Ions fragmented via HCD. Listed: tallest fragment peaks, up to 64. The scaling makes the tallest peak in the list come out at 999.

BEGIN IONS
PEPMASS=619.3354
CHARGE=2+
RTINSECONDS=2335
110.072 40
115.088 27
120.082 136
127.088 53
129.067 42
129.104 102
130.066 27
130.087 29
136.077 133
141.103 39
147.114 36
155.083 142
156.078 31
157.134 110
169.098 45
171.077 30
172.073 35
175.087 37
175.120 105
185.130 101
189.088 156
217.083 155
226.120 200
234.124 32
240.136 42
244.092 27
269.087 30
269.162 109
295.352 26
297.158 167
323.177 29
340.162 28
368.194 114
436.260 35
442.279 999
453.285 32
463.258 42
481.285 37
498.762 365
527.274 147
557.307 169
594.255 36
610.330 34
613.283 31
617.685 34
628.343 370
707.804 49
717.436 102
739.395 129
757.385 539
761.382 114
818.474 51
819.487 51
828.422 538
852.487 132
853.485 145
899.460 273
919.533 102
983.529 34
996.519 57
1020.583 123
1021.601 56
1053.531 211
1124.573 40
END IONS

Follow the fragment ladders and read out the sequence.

Precursor neutral mass is 1236.656 Da (m/z 619.3354, charge state 2+).

y series, C-terminal residue first, counted from water plus a proton (19.018):
y1 175.120: +156.102 = R
y ion 442.279: +267.159 = residues not identified by this step
y ion 557.307: +115.028 = D
y ion 628.343: +71.036 = A
y ion 757.385: +129.042 = E
y ion 828.422: +71.037 = A
y ion 899.460: +71.038 = A
y ion 996.519: +97.059 = P
y ion 1053.531: +57.012 = G
y ion 1124.573: +71.042 = A
Spacing between the final y ion and MH+: 113.09 = L/I

b series, N-terminal residue first, counted from a proton (1.007):
b2 185.130: +184.123 = possibly A + L/I
b ion 481.285: +296.155 = residues not identified by this step
b ion 610.330: +129.045 = E

Combined: LAGPAAEAD(267.159 Da)R. These steps give only the mass of each gap. Any L could be I.

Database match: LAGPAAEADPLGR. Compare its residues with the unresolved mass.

267.159: PLG, 267.158 by calculation
Whole peptide: calculated 1236.646 Da, measured 1236.656.

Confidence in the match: very high, 99%
Ion assignments:
175.120	y1
442.279	y4
557.307	y5
628.343	y6
757.385	y7
828.422	y8
899.460	y9
996.519	y10
498.762	y10 2+
1053.531	y11
527.274	y11 2+
1124.573	y12
185.130	b2
481.285	b6
610.330	b7
157.134	a2
453.285	a6
127.088	int GP-CO
129.067	int AG
141.103	int PA-CO
155.083	int GP
169.098	int PA
226.120	int AGP
240.136	int PAA
297.158	int AGPA